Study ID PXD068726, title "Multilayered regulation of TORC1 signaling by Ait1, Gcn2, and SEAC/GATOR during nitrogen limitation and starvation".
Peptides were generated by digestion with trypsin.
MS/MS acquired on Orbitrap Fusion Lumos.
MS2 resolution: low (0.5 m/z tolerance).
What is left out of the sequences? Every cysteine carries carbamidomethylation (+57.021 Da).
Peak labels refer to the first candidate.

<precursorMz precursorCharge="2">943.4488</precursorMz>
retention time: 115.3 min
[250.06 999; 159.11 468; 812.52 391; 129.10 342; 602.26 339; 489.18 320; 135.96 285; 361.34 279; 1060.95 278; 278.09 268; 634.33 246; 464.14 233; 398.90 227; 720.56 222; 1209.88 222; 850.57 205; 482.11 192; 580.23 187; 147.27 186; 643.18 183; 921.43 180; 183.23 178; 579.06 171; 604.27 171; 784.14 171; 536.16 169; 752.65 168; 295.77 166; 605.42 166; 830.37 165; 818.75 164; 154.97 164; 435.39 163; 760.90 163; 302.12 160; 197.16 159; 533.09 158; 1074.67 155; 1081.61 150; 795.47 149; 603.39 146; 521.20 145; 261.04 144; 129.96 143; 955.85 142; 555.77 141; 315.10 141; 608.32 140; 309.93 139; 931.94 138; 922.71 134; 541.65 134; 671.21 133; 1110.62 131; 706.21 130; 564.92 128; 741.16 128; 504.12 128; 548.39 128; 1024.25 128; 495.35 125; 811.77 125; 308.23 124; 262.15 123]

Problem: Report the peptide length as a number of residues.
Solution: Residues: 15.

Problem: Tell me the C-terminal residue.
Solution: Lysine [K].

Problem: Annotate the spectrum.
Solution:
ion	m/z
y1 +K	147.27
y3 +VD	361.34
y4 +K	489.18
y5 +I	602.26
y7 +PI	812.52
b2 +NY	278.09
b3 +W	464.14
b4 +D	579.06
y1-H2O	129.10
y7-NH3	795.47
y10-H3PO4	1110.62
b2-NH3	261.04
a2	250.06
immonium Y	135.96
immonium W	159.11
y5 isotope	603.39

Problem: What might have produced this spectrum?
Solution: NYWDVNDS[Phospho]PIIKVDK
Chance of being right: 0.99

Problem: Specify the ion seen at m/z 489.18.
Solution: The ion at m/z 489.18 is y4, corresponding to the last 4 residues (KVDK), charge 1+.

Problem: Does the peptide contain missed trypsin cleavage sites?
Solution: Cleavage did not occur after K12; the total is 1.